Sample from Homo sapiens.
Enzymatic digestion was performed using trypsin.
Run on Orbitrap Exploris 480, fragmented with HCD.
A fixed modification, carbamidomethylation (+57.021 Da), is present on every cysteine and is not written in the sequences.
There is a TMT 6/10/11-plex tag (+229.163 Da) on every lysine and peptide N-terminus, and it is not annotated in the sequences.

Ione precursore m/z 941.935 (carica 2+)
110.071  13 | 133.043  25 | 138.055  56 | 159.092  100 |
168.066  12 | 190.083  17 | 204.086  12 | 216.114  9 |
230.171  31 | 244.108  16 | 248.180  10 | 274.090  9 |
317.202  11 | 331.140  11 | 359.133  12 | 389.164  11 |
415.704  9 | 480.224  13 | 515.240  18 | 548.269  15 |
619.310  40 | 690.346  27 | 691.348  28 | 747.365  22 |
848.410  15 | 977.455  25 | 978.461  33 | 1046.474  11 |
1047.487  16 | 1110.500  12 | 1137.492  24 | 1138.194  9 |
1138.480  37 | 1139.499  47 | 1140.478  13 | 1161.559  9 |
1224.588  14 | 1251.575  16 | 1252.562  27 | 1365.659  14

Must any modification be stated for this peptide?
No.

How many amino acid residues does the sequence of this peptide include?
It contains 16 residues.

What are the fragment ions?
133.043 immonium C(cam) | 159.092 immonium W | 190.083 y2 | 230.171 cleaved tag | 317.202 b1 | 331.140 int SGW | 359.133 y3-NH3 | 548.269 b3 | 619.310 b4 | 690.346 b5 | 747.365 b6 | 848.410 b7 | 977.455 b8 | 1137.492 b9

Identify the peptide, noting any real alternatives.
{"SCAAAGTECLISGWGN": 0.99}

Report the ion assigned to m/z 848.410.
That peak, m/z 848.410, is b7: the first 7 residues (SCAAAGT), charge 1+.

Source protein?
Trypsin (P00761, Sus scrofa), residues 116 to 131.